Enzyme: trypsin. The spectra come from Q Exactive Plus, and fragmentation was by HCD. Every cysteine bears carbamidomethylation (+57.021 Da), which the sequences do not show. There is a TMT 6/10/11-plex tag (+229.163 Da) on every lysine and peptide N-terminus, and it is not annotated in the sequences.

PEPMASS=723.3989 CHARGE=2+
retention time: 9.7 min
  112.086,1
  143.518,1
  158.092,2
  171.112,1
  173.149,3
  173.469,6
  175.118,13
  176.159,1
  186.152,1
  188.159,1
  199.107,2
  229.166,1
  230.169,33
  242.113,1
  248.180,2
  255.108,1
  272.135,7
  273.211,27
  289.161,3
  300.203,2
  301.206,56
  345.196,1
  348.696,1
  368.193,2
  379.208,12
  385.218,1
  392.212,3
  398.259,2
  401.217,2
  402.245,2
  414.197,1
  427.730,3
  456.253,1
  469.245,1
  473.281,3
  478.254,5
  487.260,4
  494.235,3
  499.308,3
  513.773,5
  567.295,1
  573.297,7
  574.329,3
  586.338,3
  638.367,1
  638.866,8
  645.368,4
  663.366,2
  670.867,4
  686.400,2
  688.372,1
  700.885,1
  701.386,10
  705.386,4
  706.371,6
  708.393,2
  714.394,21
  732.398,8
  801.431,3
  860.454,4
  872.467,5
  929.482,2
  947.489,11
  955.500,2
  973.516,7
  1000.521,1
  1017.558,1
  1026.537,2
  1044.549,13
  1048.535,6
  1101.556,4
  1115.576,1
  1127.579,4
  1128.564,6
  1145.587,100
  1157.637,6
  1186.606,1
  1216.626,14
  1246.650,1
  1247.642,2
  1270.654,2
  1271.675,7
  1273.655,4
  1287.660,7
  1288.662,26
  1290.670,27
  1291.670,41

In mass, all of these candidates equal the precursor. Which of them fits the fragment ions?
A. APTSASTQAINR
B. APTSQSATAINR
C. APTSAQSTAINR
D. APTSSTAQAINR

B
In terms of matched b and y ions, the counts are 17 for A, 23 for B, 19 for C and 17 for D.

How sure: 99%
Fragment matches:
imm(R-NH3) 112.086
y1-NH3 158.092
internal PT-CO 171.112
y1 175.118
internal PT 199.107
tag ion 230.169
y2-NH3 272.135
a1 273.211
y2 289.161
b1 301.206
y3-NH3 385.218
b2 398.259
y3 402.245
internal PTSQ 414.197
y4-NH3 456.253
y4 473.281
b3 499.308
y11²⁺ 573.297
y5 574.329
b4 586.338
y6 645.368
a5 686.400
b5 714.394
y7 732.398
b6 801.431
y8 860.454
b7 872.467
y9-H2O 929.482
y9 947.489
b8-H2O 955.500
b8 973.516
b9-H2O 1026.537
b9 1044.549
y10 1048.535
y11-H2O 1127.579
y11-NH3 1128.564
y11 1145.587
b10 1157.637
b11 1271.675